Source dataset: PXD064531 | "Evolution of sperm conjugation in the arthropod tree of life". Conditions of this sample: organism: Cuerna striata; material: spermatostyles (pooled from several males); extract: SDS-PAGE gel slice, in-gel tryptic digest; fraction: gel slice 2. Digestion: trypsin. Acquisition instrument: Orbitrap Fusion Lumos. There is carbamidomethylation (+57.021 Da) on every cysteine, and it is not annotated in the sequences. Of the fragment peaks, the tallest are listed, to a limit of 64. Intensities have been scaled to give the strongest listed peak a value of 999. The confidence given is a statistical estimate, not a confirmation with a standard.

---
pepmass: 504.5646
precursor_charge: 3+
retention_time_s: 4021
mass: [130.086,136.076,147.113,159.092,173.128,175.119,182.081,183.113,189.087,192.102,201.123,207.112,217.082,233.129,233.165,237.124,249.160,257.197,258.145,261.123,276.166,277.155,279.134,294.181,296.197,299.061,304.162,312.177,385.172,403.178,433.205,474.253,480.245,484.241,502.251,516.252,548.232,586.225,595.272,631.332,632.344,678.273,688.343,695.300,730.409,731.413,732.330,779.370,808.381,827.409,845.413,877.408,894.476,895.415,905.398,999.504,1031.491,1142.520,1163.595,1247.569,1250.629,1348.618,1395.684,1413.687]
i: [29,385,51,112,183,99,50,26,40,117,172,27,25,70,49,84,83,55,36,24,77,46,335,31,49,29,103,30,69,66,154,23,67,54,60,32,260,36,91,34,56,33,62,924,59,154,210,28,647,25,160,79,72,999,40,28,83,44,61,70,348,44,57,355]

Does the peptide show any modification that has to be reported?
No.

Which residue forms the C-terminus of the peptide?
Lysine [K].

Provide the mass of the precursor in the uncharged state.
The m/z less the proton mass (1.00728), all multiplied by 3, is 1510.672 Da.

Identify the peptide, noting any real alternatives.
YTSEWLHDGFEK [near certain]

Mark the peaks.
130.086 [y1-NH3], 136.076 [immonium Y], 147.113 [y1], 159.092 [immonium W], 237.124 [a2], 258.145 [y2-H2O], 480.245 [y4], 516.252 [y8 2+], 595.272 [y5], 732.330 [y6], 827.409 [y7-H2O], 845.413 [y7], 1031.491 [y8], 1142.520 [y9-H2O], 1247.569 [y10], 1348.618 [y11]
Likely co-fragmented peptide: ISIFDEER, 2+, precursor 504.75. Ions: 175.119 [y1], 201.123 [b2], 304.162 [y2], 433.205 [y3], 548.232 [y4], 695.300 [y5], 808.381 [y6], 895.415 [y7]